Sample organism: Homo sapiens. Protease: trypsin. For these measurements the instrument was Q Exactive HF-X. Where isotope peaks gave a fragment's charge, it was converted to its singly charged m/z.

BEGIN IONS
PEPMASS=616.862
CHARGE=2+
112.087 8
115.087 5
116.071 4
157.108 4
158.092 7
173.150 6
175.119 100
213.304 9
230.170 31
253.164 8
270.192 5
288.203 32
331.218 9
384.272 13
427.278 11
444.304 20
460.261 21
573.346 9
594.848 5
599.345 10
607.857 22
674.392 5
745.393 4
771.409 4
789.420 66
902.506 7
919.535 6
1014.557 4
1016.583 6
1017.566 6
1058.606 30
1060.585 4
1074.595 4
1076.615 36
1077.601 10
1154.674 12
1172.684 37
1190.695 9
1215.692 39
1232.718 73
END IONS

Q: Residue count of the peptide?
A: Peptide length = 8 residues.

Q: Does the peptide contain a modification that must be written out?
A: Yes, as follows: a TMT 6/10/11-plex tag on the N-terminus.

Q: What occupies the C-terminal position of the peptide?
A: R, that is, arginine.

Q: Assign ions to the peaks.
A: 175.12 -> y1, 444.30 -> y3, 331.22 -> b1, 460.26 -> b2, 573.35 -> b3, 674.39 -> b4, 789.42 -> b5, 902.51 -> b6, 1058.61 -> b7, 157.11 -> y1-H2O, 158.09 -> y1-NH3, 427.28 -> y3-NH3, 771.41 -> b5-H2O, 607.86 -> precursor-H2O++, 1232.72 -> precursor, 270.19 -> internal LR, 112.09 -> immonium R-NH3, 230.17 -> whole tag

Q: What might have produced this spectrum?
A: [TMT6plex]-TEITDLRR, probability 0.99

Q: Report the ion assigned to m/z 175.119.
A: At m/z 175.119: y1, corresponding to the last residue (R), charge 1+.

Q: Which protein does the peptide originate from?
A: Keratin, type I cytoskeletal 15 (KRT15, P19012), residues 320 to 327.

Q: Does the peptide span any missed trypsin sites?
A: It contains 1, located after R7.